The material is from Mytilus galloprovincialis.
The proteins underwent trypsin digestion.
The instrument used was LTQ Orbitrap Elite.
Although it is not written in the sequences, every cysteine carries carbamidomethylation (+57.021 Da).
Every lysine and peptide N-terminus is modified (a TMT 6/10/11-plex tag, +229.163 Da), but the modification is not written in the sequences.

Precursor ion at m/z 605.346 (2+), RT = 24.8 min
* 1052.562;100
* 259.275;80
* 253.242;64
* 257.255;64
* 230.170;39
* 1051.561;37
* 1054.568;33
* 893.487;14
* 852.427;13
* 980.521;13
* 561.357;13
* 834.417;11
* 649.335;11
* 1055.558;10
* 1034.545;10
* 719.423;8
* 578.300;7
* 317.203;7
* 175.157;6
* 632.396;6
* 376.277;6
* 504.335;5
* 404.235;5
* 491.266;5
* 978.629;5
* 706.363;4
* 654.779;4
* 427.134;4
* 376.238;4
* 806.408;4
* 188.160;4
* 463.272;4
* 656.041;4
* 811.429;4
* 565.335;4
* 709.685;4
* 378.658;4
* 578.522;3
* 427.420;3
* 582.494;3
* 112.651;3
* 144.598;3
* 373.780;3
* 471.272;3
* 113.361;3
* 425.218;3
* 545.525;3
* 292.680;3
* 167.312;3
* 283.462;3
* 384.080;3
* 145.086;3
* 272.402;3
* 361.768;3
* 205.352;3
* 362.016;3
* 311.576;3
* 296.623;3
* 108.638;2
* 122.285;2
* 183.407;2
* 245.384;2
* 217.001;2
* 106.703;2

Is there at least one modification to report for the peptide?
The answer is no.

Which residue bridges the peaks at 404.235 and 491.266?
A difference of 87.031 is observed; it matches serine (S), residue mass 87.032.

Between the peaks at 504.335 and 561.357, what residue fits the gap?
The spacing comes out at 57.022. That corresponds to glycine (G), residue mass 57.021.

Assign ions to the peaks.
intact tag	230.17
y7	893.49
y3	561.36
b7	834.42
b5	649.34
y5	719.42
b4	578.30
b1	317.20
y4	632.40
y1	376.28
y2	504.34
b2	404.24
b3	491.27
b6	706.36
a2	376.24
a3	463.27

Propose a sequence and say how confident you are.
SSSSAGQK (prob. 99%)

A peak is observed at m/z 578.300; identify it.
What appears at m/z 578.300 is b4, namely the first 4 residues (SSSS), charge 1+.

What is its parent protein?
Sec1 family domain-containing protein 1 (MGAL_10B034294, A0A8B6CFI8), residues 257 to 264.